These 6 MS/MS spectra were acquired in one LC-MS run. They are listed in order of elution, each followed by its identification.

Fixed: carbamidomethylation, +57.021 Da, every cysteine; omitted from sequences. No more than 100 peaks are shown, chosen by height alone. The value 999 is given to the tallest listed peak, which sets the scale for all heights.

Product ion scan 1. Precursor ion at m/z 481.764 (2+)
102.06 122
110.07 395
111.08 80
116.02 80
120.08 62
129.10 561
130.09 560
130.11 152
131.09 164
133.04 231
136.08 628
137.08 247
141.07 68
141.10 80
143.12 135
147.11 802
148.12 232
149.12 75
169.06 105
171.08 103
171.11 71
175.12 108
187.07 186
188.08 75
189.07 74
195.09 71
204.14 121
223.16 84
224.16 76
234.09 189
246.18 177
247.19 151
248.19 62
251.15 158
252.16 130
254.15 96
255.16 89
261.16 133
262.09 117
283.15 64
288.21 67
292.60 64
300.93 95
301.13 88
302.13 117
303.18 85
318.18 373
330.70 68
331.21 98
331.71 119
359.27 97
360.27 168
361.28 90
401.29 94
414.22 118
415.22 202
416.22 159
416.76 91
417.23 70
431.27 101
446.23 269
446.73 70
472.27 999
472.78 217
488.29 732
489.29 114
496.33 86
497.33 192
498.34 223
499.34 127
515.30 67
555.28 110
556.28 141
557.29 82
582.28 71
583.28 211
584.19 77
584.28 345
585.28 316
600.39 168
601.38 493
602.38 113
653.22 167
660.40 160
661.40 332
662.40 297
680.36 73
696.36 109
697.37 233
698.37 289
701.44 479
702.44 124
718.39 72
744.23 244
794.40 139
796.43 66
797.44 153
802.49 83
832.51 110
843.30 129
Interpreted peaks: 175.12 y(1) +R, 288.21 y(2) +L, 401.29 y(3) +L, 600.39 y(5) +QA, 701.44 y(6) +T, 802.49 y(7) +T, 262.09 b(2) +CT, 133.04 a(1), 234.09 a(2), 702.44 y(6) isotope
Candidate peptides:
1. CTTQALLR [high, 90%]
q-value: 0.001 | Source protein: Arginine deiminase family protein (RAK27_03465, A0AAW9K1S5) | Protein positions: 317-324 | Protein's organism: Carnobacterium maltaromaticum | Stretches of unproven order: Q4-A5

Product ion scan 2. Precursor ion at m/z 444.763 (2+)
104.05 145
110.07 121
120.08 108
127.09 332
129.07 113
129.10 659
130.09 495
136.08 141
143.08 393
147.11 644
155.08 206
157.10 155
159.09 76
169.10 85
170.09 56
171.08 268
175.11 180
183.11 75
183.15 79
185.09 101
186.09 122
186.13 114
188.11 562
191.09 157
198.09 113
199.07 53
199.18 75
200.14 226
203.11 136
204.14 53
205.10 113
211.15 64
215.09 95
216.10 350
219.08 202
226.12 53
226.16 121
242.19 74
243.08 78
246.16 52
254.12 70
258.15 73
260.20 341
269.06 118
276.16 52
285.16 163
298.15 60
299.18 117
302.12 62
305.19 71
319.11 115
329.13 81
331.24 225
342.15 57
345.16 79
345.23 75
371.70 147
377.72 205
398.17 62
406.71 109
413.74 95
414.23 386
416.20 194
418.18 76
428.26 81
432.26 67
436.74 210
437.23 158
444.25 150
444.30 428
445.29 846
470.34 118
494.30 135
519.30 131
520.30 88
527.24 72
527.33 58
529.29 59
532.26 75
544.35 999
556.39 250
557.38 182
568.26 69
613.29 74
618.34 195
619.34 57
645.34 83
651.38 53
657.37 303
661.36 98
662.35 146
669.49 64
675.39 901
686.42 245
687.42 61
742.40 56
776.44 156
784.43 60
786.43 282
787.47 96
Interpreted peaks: 147.11 y(1) +K, 260.20 y(2) +L, 470.34 y(4) +PL, 557.38 y(5) +S, 686.42 y(6) +E, 787.47 y(7) +T, 203.11 b(2) +TT, 742.40 b(7), 129.10 y(1)-H2O, 130.09 y(1)-NH3, 242.19 y(2)-H2O, 185.09 b(2)-H2O, 175.11 a(2), 687.42 y(6) isotope
Candidate peptides:
1. TTESPLLK [high, 95%]
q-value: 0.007 | Stretches of unproven order: P5-L6
Probably mixed in: NTMVNALK (2+, m/z 445.75): 216.10 b(2), 331.24 y(3), 445.29 y(4), 544.35 y(5), 675.39 y(6), 776.44 y(7)

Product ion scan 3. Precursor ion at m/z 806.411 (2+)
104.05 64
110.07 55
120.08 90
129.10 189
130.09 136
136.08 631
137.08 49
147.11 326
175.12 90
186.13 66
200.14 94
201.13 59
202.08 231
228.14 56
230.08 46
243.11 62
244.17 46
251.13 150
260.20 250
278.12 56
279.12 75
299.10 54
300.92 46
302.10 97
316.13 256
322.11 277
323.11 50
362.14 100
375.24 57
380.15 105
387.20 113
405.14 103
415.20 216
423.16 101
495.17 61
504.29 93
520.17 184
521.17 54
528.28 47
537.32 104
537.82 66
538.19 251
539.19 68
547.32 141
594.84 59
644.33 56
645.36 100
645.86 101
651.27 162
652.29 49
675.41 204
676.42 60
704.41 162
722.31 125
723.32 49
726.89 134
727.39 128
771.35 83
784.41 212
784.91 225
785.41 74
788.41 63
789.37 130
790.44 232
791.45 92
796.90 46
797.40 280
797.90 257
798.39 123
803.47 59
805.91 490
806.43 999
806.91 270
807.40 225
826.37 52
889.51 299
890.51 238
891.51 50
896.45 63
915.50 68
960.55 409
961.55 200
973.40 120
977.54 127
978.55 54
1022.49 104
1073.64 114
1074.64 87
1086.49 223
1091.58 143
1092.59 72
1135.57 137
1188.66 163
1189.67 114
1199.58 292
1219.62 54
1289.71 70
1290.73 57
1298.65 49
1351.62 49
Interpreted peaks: 175.12 y(1) +R, 375.24 y(3) +SL, 504.29 y(4) +E, 704.41 y(6) +TV, 803.47 y(7) +V, 977.54 y(9) +SS, 1091.58 y(10) +N, 279.12 b(2) +MF, 722.31 b(6), 251.13 a(2), 797.40 precursor-H2O²⁺, 104.05 M immonium, 120.08 F immonium, 797.90 precursor-H2O²⁺ isotope, 798.39 precursor-H2O²⁺ 2nd isotope, 978.55 y(9) isotope, 1092.59 y(10) isotope
Candidate peptides:
1. MFNQNSSVTVESLR [high, 90%]
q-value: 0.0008 | Source protein: Chromosome partition protein Smc (smc, A0AAW9JV18) | Protein positions: 369-382 | Protein's organism: Carnobacterium maltaromaticum | Stretches of unproven order: M1-F2, N3-Q4, T9-V10, S12-L13
Probably mixed in: SNNVIIM(+15.99)NFDSESK (2+, m/z 807.39): 147.11 y(1), 202.08 b(2), 316.13 b(3), 415.20 b(4), 528.28 b(5), 788.41 b(7), 826.37 y(7), 973.40 y(8), 1086.49 y(9), 1199.58 y(10), 1298.65 y(11)

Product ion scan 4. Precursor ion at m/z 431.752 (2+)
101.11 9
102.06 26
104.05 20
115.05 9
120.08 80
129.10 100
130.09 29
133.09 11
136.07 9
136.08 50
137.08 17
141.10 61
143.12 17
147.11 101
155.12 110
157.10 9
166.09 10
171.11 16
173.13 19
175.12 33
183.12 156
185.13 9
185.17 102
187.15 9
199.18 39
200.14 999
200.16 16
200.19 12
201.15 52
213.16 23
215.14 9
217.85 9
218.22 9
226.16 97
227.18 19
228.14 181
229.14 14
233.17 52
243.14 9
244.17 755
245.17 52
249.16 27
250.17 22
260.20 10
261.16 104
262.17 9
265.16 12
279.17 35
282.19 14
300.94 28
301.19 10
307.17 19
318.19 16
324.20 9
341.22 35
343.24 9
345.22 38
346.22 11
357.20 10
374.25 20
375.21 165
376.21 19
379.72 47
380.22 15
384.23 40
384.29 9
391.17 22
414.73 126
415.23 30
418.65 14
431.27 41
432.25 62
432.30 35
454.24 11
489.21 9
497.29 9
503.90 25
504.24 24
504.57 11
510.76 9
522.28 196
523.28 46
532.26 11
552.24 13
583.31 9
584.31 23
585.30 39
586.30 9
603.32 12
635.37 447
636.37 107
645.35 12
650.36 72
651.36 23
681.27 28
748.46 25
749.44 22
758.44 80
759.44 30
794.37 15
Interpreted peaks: 147.11 y(1) +K, 244.17 y(2) +P, 375.21 y(3) +M, 522.28 y(4) +F, 635.37 y(5) +L, 318.19 y(5)²⁺, 748.46 y(6) +I, 228.14 b(2) +NI, 341.22 b(3) +L, 129.10 y(1)-H2O, 130.09 y(1)-NH3, 226.16 y(2)-H2O, 357.20 y(3)-H2O, 324.20 b(3)-NH3, 200.14 a(2), 199.18 int. IL-CO, 227.18 int. IL, 233.17 int. LF-CO, 261.16 int. LF, 101.11 K immonium, 104.05 M immonium, 120.08 F immonium, 200.19 int. IL-CO isotope, 201.15 a(2) isotope, 229.14 b(2) isotope, 245.17 y(2) isotope, 262.17 int. LF isotope, 376.21 y(3) isotope, 523.28 y(4) isotope, 636.37 y(5) isotope
Candidate peptides:
1. NILFMPK [very high, 99%]
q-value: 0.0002 | Source protein: Putative transporter subunit: ATP-binding component of ABC superfamily (ybbL, A0A0R2J032) | Protein positions: 149-155 | Protein's organism: Carnobacterium maltaromaticum | Stretches of unproven order: none

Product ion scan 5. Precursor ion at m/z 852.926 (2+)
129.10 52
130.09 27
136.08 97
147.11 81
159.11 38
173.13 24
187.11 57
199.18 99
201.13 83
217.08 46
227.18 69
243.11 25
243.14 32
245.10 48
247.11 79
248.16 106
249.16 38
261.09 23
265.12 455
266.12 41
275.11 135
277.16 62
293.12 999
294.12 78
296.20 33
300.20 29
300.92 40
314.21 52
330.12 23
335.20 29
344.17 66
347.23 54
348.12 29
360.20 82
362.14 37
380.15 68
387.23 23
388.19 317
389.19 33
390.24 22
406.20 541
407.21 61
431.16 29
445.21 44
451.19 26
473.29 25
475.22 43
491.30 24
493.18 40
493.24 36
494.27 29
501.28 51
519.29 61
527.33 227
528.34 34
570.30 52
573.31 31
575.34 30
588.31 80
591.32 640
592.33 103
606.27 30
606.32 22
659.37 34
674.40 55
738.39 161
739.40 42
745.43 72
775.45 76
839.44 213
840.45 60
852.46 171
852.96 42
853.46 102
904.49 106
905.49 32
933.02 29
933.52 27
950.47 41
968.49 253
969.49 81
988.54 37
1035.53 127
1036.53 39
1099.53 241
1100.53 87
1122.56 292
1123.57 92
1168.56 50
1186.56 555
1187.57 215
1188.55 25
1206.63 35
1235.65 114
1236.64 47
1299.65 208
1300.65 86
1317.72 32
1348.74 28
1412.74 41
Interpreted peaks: 147.11 y(1) +K, 248.16 y(2) +T, 347.23 y(3) +V, 494.27 y(4) +M(+15.99), 591.32 y(5) +P, 738.39 y(6) +F, 839.44 y(7) +T, 968.49 y(8) +E, 1099.53 y(9) +M, 1186.56 y(10) +S, 1299.65 y(11) +L, 1412.74 y(12) +L, 293.12 b(2) +EY, 406.20 b(3) +L, 519.29 b(4) +L, 606.32 b(5) +S, 129.10 y(1)-H2O, 130.09 y(1)-NH3, 527.33 y(5)-CH4SO, 573.31 y(5)-H2O, 674.40 y(6)-CH4SO, 775.45 y(7)-CH4SO, 904.49 y(8)-CH4SO, 950.47 y(8)-H2O, 1035.53 y(9)-CH4SO, 1122.56 y(10)-CH4SO, 1168.56 y(10)-H2O, 1235.65 y(11)-CH4SO, 1348.74 y(12)-CH4SO, 275.11 b(2)-H2O, 388.19 b(3)-H2O, 501.28 b(4)-H2O, 588.31 b(5)-H2O, 265.12 a(2), 173.13 int. LS-CO, 199.18 int. LL-CO, 201.13 int. LS, 227.18 int. LL, 245.10 int. PM(+15.99), 249.16 int. YL-CO, 261.09 int. ME, 277.16 int. YL, 296.20 int. LLS-H2O, 314.21 int. LLS, 330.12 int. SME-H2O, 344.17 int. PM(+15.99)V, 348.12 int. SME, 390.24 int. YLL, 445.21 int. PM(+15.99)VT, 475.22 int. ETFP, 136.08 Y immonium, 266.12 a(2) isotope, 294.12 b(2) isotope, 389.19 b(3)-H2O isotope, 407.21 b(3) isotope, 592.33 y(5) isotope, 739.40 y(6) isotope, 840.45 y(7) isotope, 905.49 y(8)-CH4SO isotope, 969.49 y(8) isotope, 1036.53 y(9)-CH4SO isotope, 1100.53 y(9) isotope, 1123.57 y(10)-CH4SO isotope, 1187.57 y(10) isotope, 1300.65 y(11) isotope
Candidate peptides:
1. EYLLSMETFPM(+15.99)VTK [very high, 99%]
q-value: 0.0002 | Source protein: Arginine deiminase (arcA, A0AAW9JM70) | Protein positions: 107-120 | Protein's organism: Carnobacterium maltaromaticum | Stretches of unproven order: E1-Y2

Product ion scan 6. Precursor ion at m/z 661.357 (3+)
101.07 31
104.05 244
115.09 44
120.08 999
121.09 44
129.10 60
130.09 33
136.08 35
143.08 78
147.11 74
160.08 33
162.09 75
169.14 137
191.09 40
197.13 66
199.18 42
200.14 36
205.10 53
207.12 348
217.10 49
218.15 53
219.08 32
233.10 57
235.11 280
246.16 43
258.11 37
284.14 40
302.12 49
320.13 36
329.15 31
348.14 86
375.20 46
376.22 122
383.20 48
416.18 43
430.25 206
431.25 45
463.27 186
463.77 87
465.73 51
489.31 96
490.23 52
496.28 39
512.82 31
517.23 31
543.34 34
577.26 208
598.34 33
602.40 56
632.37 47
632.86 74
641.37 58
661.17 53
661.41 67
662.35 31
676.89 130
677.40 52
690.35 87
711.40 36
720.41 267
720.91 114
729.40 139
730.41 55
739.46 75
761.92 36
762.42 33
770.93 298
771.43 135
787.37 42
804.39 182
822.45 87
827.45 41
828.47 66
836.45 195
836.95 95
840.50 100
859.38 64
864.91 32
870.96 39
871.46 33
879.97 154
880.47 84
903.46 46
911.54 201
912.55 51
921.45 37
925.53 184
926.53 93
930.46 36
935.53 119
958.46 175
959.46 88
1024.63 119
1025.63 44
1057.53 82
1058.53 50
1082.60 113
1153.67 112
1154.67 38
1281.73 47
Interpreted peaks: 147.11 y(1) +K, 430.25 y(3) +PW, 543.34 y(4) +I, 729.40 y(6) +GE, 828.47 y(7) +V, 925.53 y(8) +P, 463.27 y(8)²⁺, 859.38 b(8), 958.46 b(9) +V, 1057.53 b(10) +V, 129.10 y(1)-H2O, 130.09 y(1)-NH3, 207.12 y(3)-NH3²⁺, 930.46 a(9), 383.20 int. PVGE, 496.28 int. PVGEI, 104.05 M immonium, 120.08 F immonium, 121.09 F immonium isotope, 431.25 y(3) isotope, 463.77 y(8)²⁺ isotope, 730.41 y(6) isotope, 926.53 y(8) isotope, 959.46 b(9) isotope, 1058.53 b(10) isotope
Candidate peptides:
1. LGFTGHMDVVPVGEIPWK [high, 90%]
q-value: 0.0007 | Stretches of unproven order: L1-D8, G13-E14, P16-W17

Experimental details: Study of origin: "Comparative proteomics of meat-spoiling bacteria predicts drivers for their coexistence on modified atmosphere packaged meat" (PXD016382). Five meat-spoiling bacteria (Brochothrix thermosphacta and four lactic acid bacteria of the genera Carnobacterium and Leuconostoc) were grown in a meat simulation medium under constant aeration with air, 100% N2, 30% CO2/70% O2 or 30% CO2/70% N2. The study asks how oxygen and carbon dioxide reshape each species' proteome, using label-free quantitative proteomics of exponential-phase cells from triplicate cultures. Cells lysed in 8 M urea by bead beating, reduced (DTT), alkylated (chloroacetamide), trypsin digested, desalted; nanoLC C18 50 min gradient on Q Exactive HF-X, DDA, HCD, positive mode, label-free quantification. Recorded for this sample: material: bacterial cells; medium: meat simulation medium; time: exponential growth phase. The sample was digested using trypsin. Note that the data were acquired on Q Exactive HF-X with HCD fragmentation.